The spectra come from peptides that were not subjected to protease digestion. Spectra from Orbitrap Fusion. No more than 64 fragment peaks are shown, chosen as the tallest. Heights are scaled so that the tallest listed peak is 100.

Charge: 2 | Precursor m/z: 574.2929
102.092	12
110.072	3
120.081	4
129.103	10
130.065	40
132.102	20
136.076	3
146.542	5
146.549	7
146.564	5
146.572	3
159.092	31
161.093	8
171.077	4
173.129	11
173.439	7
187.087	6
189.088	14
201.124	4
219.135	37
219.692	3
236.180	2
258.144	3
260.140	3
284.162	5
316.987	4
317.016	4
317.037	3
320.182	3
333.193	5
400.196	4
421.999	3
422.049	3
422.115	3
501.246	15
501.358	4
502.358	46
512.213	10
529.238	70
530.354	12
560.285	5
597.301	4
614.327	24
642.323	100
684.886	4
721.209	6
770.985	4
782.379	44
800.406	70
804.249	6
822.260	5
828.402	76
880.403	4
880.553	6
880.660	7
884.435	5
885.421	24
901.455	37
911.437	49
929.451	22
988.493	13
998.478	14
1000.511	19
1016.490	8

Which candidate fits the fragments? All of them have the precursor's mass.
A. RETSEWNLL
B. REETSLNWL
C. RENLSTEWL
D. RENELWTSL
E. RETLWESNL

Answer: D
In terms of matched b and y ions, the counts are 2 for A, 2 for B, 3 for C, 9 for D and 2 for E.

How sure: high
Fragment annotation:
m/z 132.102: y1
m/z 219.135: y2
m/z 320.182: y3
m/z 400.196: b3
m/z 529.238: b4
m/z 642.323: b5
m/z 828.402: b6
m/z 929.451: b7
m/z 1016.490: b8
m/z 201.124: y2-H2O
m/z 512.213: b4-NH3
m/z 911.437: b7-H2O
m/z 998.478: b8-H2O
m/z 501.246: a4
m/z 614.327: a5
m/z 800.406: a6
m/z 901.455: a7
m/z 988.493: a8
m/z 161.093: int TS-CO
m/z 171.077: int TS-H2O
m/z 189.088: int TS
m/z 159.092: immonium W